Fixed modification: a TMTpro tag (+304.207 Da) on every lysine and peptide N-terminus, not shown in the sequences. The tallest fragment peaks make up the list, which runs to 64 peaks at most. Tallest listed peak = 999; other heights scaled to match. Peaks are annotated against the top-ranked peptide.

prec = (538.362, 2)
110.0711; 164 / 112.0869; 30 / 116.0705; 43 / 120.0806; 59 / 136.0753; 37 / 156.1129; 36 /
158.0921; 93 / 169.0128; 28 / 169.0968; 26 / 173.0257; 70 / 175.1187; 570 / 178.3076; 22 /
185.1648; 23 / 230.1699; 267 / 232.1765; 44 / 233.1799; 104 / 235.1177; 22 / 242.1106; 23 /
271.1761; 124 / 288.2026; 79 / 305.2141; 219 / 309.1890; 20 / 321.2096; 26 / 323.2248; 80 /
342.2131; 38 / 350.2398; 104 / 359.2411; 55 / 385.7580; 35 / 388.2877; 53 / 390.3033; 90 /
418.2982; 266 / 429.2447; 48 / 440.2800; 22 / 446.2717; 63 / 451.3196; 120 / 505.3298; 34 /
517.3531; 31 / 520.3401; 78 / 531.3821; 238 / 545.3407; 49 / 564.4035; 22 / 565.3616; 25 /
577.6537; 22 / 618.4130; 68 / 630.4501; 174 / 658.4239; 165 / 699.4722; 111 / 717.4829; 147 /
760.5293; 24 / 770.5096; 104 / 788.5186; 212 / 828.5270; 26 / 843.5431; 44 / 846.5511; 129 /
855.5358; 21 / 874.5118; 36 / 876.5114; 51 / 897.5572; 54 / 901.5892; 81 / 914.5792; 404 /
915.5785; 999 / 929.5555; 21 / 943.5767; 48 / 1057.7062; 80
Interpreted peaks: y(1) at 175.1187; b(1) at 418.2982; b(2) at 531.3821; cleaved tag at 305.2141; b(5) at 788.5186; b(3) at 630.4501; y(6) at 658.4239; b(4) at 717.4829; y(2)-NH3 at 271.1761; b(4)-H2O at 699.4722; b(5)-H2O at 770.5096; y(1)-NH3 at 158.0921; a(1) at 390.3033; y(2) at 288.2026; y(4) at 446.2717; y(3) at 359.2411; y(5) at 545.3407; y(4)-NH3 at 429.2447; y(3)-NH3 at 342.2131; imm R-NH3 at 112.0869; a(5) at 760.5293
Matches:
1. LIVSALR (prob. 0.95)
PTMs: only the fixed ones; Formula: C43[13C]7H91N11[15N]2O12; Theoretical neutral mass: 1074.7086 Da; Share of listed intensity explained: 44%; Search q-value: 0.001

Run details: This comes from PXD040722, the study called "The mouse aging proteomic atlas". Source species: Mus musculus. Sample details: strain: C57BL/6J; genotype: wild type; mixed in run: ages 6, 15, 24 and 30 months. Proteolysis: trypsin. Run on Orbitrap Fusion Lumos.